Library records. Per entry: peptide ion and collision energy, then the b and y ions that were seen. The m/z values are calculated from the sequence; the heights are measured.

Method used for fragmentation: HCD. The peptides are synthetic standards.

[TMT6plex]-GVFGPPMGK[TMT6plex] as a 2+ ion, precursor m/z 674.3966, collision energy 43
287.192 100 b_1
331.199 5 y_4 2+
376.276 40 y_1
379.725 8 y_5 2+
386.260 94 b_2
433.297 46 y_2
533.328 57 b_3
564.338 15 y_3
590.350 73 b_4
661.390 56 y_4
687.403 13 b_5
758.443 59 y_5
815.465 35 y_6
915.496 4 b_7
962.533 14 y_7
972.517 4 b_8
1061.602 3 y_8

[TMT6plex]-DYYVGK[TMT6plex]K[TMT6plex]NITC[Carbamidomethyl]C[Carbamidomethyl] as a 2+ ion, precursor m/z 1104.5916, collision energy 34
179.048 6 y_1
339.079 16 y_2
345.197 96 b_1
440.127 6 y_3
508.260 56 b_2
592.839 5 b_6 2+
671.324 73 b_3
691.388 5 y_7 2+
719.899 23 y_8 2+
769.433 12 y_9 2+
770.392 41 b_4
771.468 28 b_7 2+
827.414 10 b_5
828.490 100 b_8 2+
850.965 10 y_10 2+
885.032 45 b_9 2+
932.497 65 y_11 2+
935.556 32 b_10 2+
1015.571 13 b_11 2+
1184.672 15 b_6
1381.770 8 y_7
1438.791 33 y_8
1537.859 12 y_9
1541.929 2 b_7
1700.923 6 y_10
1863.986 5 y_11

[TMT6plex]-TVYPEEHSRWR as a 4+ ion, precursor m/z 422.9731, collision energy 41
175.119 19 y_1
202.115 1 y_4 3+
302.669 2 y_4 2+
331.218 100 b_1
361.198 10 y_2
371.199 15 y_5 2+
430.286 83 b_2
435.720 11 y_6 2+
500.241 14 y_7 2+
548.768 24 y_8 2+
593.350 8 b_3
604.331 2 y_4
741.390 1 y_5

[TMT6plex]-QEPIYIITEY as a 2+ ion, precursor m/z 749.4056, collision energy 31
182.081 4 y_1
311.124 2 y_2
358.229 2 b_1
412.171 3 y_3
487.271 17 b_2
584.324 3 b_3
697.408 46 b_4
860.472 100 b_5
973.556 65 b_6
1086.640 19 b_7
1187.687 4 b_8

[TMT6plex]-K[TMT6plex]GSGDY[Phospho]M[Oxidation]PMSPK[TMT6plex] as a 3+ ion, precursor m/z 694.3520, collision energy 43
237.168 4 y_2 2+
294.218 4 b_1 2+
322.728 4 b_2 2+
366.244 5 b_3 2+
376.276 30 y_1
394.755 3 b_4 2+
452.269 100 b_5 2+
473.328 67 y_2
560.361 25 y_3
573.783 30 b_6 2+
587.428 5 b_1
644.450 2 b_2
647.301 5 b_7 2+
691.401 7 y_4
788.454 15 y_5
903.530 9 b_5
1146.560 2 b_6

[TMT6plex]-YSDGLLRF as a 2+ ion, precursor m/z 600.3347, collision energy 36
166.086 7 y_1
322.187 3 y_2
393.234 10 b_1
435.271 3 y_3
480.266 5 b_2
517.795 21 b_7 2+
595.292 75 b_3
605.377 100 y_5
652.314 42 b_4
720.404 4 y_6
765.398 78 b_5
807.436 20 y_7
878.482 25 b_6

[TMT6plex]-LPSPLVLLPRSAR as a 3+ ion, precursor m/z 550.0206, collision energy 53
175.119 46 y_1
246.156 7 y_2
293.675 5 y_5 2+
333.188 16 y_3
343.254 100 b_1
350.217 8 y_6 2+
406.759 2 y_7 2+
440.307 10 b_2
456.293 3 y_8 2+
512.835 2 y_9 2+
527.339 99 b_3
561.361 11 y_10 2+
586.342 9 y_5
604.877 3 y_11 2+
624.392 1 b_4
653.404 2 y_12 2+
699.426 4 y_6
737.476 25 b_5
812.510 5 y_7
836.544 5 b_6
911.578 3 y_8
1024.663 1 y_9
1121.715 1 y_10
1208.747 1 y_11

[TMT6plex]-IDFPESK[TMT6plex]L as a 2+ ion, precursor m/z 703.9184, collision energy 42
343.254 20 b_1
458.281 100 b_2
489.360 8 y_2
576.392 17 y_3
605.350 16 b_3
638.371 2 b_7 2+
702.402 2 b_4
705.434 3 y_4
802.487 24 y_5
831.445 6 b_5
918.477 2 b_6
949.556 11 y_6
1064.583 5 y_7

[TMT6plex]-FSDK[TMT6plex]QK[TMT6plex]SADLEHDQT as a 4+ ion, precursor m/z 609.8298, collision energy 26
248.124 29 y_2
363.151 14 y_3
500.210 14 y_4
565.661 79 b_9 3+
579.298 14 b_3
603.356 7 b_10 3+
620.007 29 y_12 3+
646.370 71 b_11 3+
692.056 57 b_12 3+
730.398 100 b_13 3+

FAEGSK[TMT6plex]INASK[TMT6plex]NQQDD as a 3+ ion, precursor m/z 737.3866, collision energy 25
219.113 69 b_2
348.155 46 b_3
377.130 62 y_3
425.237 38 b_6 2+
481.779 38 b_7 2+
538.801 54 b_8 2+
574.319 85 b_9 2+
619.232 46 y_5
624.805 69 y_9 2+
796.464 100 b_11 2+
853.486 69 b_12 2+
917.515 85 b_13 2+
932.002 100 y_13 2+
996.524 69 y_14 2+
1063.522 77 y_7
1134.559 62 y_8
1248.602 46 y_9